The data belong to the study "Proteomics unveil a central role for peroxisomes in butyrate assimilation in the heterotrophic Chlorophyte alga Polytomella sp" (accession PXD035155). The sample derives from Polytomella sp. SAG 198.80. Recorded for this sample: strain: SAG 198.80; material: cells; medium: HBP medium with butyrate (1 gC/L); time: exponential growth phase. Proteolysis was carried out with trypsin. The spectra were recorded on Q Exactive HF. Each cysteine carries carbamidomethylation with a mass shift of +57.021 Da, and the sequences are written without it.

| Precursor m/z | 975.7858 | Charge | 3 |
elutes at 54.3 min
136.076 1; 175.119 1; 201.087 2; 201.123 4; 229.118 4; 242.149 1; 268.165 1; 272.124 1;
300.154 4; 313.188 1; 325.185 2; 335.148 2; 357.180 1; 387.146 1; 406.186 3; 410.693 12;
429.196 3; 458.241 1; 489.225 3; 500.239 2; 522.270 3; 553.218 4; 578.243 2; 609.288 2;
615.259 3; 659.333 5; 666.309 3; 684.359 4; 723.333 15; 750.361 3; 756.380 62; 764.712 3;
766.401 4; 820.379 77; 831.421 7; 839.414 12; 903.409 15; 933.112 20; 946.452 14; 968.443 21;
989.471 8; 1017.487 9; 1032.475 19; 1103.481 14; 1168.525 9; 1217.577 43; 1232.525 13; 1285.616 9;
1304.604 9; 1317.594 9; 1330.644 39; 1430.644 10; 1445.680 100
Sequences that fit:
- DIAEADFGRLELDLAEAEM[Oxidation]PGLM[Oxidation]ACR 0.99
Elemental formula: C122H197N33O44S3
Monoisotopic mass: 2924.3354 Da
Error: +0.0 ppm
Intensity explained: 61%
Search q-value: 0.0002
Protein match: Adenosylhomocysteinase (PPAR00522_LOCUS1099, A0A7S0UR49)
Position in protein: 18-43
Neutral mass: 2924.336 Da
Peak annotations: y1 at 175.119; y2 at 335.148; y3 at 406.186; y4 at 553.218; y5 at 666.309; y6 at 723.333; y7 at 820.379; y7^2+ at 410.693; b2 at 229.118; b3 at 300.154; b4 at 429.196; b5 at 500.239; b6 at 615.259; b11 at 1217.577; b11^2+ at 609.288; b13 at 1445.680; y4-CH4SO at 489.225; y7-CH4SO at 756.380; y8-CH4SO at 903.409; y23-H2O^2+ at 1304.604; a2 at 201.123; int(AE) at 201.087; int(PGL) at 268.165; int(AEA) at 272.124